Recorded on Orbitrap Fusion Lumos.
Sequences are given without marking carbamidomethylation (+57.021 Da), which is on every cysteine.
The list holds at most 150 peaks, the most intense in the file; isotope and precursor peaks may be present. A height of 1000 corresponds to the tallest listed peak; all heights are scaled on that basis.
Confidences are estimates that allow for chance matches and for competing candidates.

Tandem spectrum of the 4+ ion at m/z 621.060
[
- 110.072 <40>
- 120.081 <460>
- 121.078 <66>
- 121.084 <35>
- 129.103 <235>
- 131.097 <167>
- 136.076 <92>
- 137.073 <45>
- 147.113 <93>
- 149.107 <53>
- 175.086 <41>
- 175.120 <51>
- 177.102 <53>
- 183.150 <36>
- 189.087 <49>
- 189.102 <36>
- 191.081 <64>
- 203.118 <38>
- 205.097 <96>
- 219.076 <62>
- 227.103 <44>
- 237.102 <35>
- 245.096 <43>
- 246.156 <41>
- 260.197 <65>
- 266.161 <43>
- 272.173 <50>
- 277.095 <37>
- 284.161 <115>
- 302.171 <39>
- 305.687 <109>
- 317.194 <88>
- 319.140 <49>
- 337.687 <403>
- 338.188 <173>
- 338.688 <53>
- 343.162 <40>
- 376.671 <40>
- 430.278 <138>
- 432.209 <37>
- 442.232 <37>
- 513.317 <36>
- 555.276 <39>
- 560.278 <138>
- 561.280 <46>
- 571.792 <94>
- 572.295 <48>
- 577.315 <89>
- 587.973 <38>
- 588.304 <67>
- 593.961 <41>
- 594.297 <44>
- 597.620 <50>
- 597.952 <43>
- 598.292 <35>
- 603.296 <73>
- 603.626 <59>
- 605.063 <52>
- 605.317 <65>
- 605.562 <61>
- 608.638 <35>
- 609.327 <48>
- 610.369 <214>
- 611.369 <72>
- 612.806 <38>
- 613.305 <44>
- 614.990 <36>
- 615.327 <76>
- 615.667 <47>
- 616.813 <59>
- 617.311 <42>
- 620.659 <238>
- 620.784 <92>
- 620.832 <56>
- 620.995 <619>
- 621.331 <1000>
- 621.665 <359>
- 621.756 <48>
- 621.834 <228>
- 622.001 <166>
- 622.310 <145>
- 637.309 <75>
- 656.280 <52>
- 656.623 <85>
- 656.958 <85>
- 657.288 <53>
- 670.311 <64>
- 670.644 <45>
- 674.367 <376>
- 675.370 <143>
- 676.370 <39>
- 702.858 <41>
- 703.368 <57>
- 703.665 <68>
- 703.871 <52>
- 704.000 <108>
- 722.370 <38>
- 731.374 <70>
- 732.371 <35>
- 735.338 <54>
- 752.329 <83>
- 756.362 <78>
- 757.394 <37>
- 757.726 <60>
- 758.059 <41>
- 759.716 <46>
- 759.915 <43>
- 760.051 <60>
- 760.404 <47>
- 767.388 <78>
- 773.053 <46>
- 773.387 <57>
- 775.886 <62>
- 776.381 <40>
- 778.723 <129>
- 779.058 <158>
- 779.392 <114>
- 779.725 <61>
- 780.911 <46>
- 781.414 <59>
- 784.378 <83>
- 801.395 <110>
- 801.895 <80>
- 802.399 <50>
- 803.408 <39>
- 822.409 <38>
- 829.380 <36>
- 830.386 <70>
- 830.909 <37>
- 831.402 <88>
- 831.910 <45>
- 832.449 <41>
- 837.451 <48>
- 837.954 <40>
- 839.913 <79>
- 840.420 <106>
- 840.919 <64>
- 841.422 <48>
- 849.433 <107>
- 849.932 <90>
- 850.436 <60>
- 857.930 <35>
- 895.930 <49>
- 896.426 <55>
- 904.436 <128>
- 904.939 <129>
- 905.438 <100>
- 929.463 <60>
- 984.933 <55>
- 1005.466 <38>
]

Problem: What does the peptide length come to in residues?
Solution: Peptide length = 22 residues.

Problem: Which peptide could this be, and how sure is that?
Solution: FGNAEHKPTDKPLDQEPM(ox)LAAR - very high

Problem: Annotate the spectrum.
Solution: y1 175.120, y2 246.156, y3 317.194, y4 430.278, y5 577.315, y6 674.367, y6²⁺ 337.687, y15²⁺ 849.433, y16³⁺ 609.327, y20³⁺ 759.716, y21³⁺ 778.723, b2 205.097, b3 319.140, b6 656.280, b7 784.378, b11²⁺ 613.305, b14²⁺ 775.886, b15²⁺ 839.913, b15³⁺ 560.278, b16²⁺ 904.436, b16³⁺ 603.296, y5-CH4SO 513.317, y6-CH4SO 610.369, y6-CH4SO²⁺ 305.687, y15-H2O²⁺ 840.420, b8-H2O²⁺ 432.209, b15-H2O²⁺ 830.909, b15-NH3²⁺ 831.402, b16-NH3²⁺ 895.930, a2 177.102, precursor-CH4SO⁴⁺ 605.063, internal EP 227.103, internal PM(ox) 245.096, internal HK 266.161, internal KPTD 442.232, imm. H 110.072, imm. F 120.081, imm. F+i 121.084, y6²⁺+i 338.188, y6²⁺+2i 338.688, b16³⁺+i 603.626, precursor-CH4SO⁴⁺+i 605.317, precursor-CH4SO⁴⁺+2i 605.562, y6-CH4SO+i 611.369, y6+i 675.370, y6+2i 676.370, y20³⁺+i 760.051, b14²⁺+i 776.381, y21³⁺+i 779.058, y21³⁺+2i 779.392, y21³⁺+3i 779.725, b15-NH3²⁺+i 831.910, y15-H2O²⁺+i 840.919, y15-H2O²⁺+2i 841.422, y15²⁺+i 849.932, y15²⁺+2i 850.436, b16-NH3²⁺+i 896.426, b16²⁺+i 904.939, b16²⁺+2i 905.438